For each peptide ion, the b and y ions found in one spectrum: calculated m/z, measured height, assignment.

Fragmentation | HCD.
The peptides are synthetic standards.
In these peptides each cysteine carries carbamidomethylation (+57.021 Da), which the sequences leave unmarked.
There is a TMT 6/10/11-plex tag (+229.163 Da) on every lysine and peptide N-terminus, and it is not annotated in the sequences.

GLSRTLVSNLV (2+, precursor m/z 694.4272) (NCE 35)
1157.684: 230 "b9"
1043.641: 50 "b8"
956.609: 50 "b7"
644.398: 60 "y6"
635.888: 650 "b10^2+"
579.346: 1000 "b9^2+"
522.324: 170 "b8^2+"
487.308: 50 "b3"
478.808: 120 "b7^2+"
429.274: 80 "b6^2+"
400.276: 90 "b2"
372.732: 50 "b5^2+"
287.192: 40 "b1"
231.170: 150 "y2"
118.086: 30 "y1"

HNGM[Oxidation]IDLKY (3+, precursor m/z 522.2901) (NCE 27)
913.440: 60 "b6"
880.534: 240 "y5"
798.413: 40 "b5"
767.450: 760 "y4"
692.395: 30 "b8^2+"
685.329: 240 "b4"
652.423: 510 "y3"
539.339: 720 "y2"
538.294: 100 "b3"
513.766: 100 "b7^2+"
481.272: 70 "b2"
457.224: 1000 "b6^2+"
440.771: 10 "y5^2+"
399.710: 190 "b5^2+"
367.229: 70 "b1"
343.168: 840 "b4^2+"
269.650: 340 "b3^2+"
241.140: 40 "b2^2+"
182.081: 190 "y1"

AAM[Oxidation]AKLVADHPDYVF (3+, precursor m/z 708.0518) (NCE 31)
929.500: 24 "b13^2+"
847.969: 49 "b12^2+"
777.357: 49 "y6"
741.929: 976 "b10^2+"
673.399: 1000 "b9^2+"
640.298: 293 "y5"
615.886: 146 "b8^2+"
590.317: 24 "b4"
580.367: 122 "b7^2+"
530.833: 98 "b6^2+"
474.291: 73 "b5^2+"
372.244: 24 "b2"
301.207: 49 "b1"
265.155: 49 "y2"
166.086: 49 "y1"

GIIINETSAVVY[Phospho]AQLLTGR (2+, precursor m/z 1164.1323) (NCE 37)
1927.989: 20 "y17"
1814.905: 50 "y16"
1701.821: 90 "y15"
1640.850: 10 "b13"
1587.778: 40 "y14"
1458.735: 90 "y13"
1357.688: 90 "y12"
1326.783: 60 "b11"
1270.656: 70 "y11"
1227.715: 130 "b10"
1199.618: 80 "y10"
1128.646: 140 "b9"
1100.550: 90 "y9"
1057.609: 100 "b8"
1001.482: 80 "y8"
970.577: 100 "b7"
869.529: 200 "b6"
758.452: 90 "y7"
740.487: 220 "b5"
687.415: 60 "y6"
626.444: 410 "b4"
559.356: 120 "y5"
513.360: 960 "b3"
446.272: 150 "y4"
400.276: 1000 "b2"
333.188: 180 "y3"
287.192: 390 "b1"
232.140: 120 "y2"
175.119: 150 "y1"

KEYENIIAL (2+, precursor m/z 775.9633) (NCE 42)
1122.620: 100 "b5"
1008.577: 30 "b4"
964.499: 10 "y8"
879.534: 10 "b3"
716.471: 20 "b2"
674.897: 10 "b7^2+"
618.355: 110 "b6^2+"
587.428: 30 "b1"
561.813: 1000 "b5^2+"
504.792: 360 "b4^2+"
203.139: 30 "y2"
132.102: 20 "y1"

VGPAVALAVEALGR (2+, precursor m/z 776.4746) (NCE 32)
1377.830: 70 "b13"
1320.809: 40 "b12"
1223.711: 1000 "y13"
1207.725: 80 "b11"
1166.689: 360 "y12"
1136.688: 200 "b10"
1069.636: 30 "y11"
1007.645: 120 "b9"
998.599: 100 "y10"
908.577: 170 "b8"
899.531: 240 "y9"
837.540: 140 "b7"
828.494: 90 "y8"
724.456: 150 "b6"
715.410: 100 "y7"
653.418: 190 "b5"
644.373: 50 "y6"
554.350: 100 "b4"
545.304: 40 "y5"
483.313: 20 "b3"
416.262: 330 "y4"
386.260: 420 "b2"
345.224: 20 "y3"
329.239: 820 "b1"
232.140: 40 "y2"
175.119: 120 "y1"